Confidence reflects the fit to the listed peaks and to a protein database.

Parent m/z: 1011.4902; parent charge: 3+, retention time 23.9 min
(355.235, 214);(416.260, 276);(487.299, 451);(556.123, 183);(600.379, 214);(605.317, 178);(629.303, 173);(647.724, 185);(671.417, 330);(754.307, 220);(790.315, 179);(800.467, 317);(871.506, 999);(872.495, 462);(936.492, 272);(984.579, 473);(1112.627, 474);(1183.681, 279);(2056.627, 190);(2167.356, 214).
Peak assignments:
416.260	y3
487.299	y4
600.379	y5
671.417	y6
800.467	y7
871.506	y8
984.579	y9
1112.627	y10
1183.681	y11
754.307	b14^2
Peptide: ATEAMQHAGADFNYAEAAAQLAEAIAQLR (prob. 90%)
Formula: C130H202N38O44S
Calculated monoisotopic mass: 3031.4458 Da
Mass error: +1.0 ppm
Matched intensity: 64%
Bond coverage: 10 of 28
Neutral mass: 3031.449 Da
Residues whose order the peaks leave open: A1-Y14, A15-A18, Q27-R29

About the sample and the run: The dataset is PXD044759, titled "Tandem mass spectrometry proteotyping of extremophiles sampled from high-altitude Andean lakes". The protein sample was treated with trypsin for digestion. These spectra were measured on Q Exactive HF.